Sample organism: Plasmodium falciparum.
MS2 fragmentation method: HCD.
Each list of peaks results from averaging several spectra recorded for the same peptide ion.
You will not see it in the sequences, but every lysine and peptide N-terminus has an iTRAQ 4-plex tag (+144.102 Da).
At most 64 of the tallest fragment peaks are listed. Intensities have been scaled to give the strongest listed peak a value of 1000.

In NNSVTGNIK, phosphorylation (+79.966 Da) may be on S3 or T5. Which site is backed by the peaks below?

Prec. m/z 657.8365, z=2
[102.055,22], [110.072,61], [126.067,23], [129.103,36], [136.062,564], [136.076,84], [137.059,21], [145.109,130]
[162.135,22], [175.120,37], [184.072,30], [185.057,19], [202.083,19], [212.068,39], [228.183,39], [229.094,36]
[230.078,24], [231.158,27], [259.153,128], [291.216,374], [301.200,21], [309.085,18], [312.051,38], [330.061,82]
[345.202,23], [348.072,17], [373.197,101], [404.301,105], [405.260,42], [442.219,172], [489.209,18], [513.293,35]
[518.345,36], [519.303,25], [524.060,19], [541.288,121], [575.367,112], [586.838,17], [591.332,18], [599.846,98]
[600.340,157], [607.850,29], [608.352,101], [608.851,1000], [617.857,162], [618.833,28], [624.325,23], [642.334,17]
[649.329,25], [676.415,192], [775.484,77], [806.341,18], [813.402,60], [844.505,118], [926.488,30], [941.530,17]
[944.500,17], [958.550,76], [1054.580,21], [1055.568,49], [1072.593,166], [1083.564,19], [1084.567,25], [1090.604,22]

The peptide is NNS(+79.97)VTGNIK; the site is S3. With the modification on S3 there is a fit to y5 at 676.415 and y6 at 775.484; with it on T5 there is not.

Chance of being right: 0.99
Explained peaks: 145.109 -> cleaved tag; 231.158 -> a1; 259.153 -> b1; 291.216 -> y1; 345.202 -> a2; 373.197 -> b2; 404.301 -> y2; 442.219 -> b3-H3PO4; 518.345 -> y3; 541.288 -> b4-H3PO4; 575.367 -> y4; 608.851 -> precursor-H3PO4++; 642.334 -> b5-H3PO4; 649.329 -> precursor-NH3++; 676.415 -> y5; 775.484 -> y6; 813.402 -> b7-H3PO4; 844.505 -> y7-H3PO4; 926.488 -> b8-H3PO4; 958.550 -> y8-H3PO4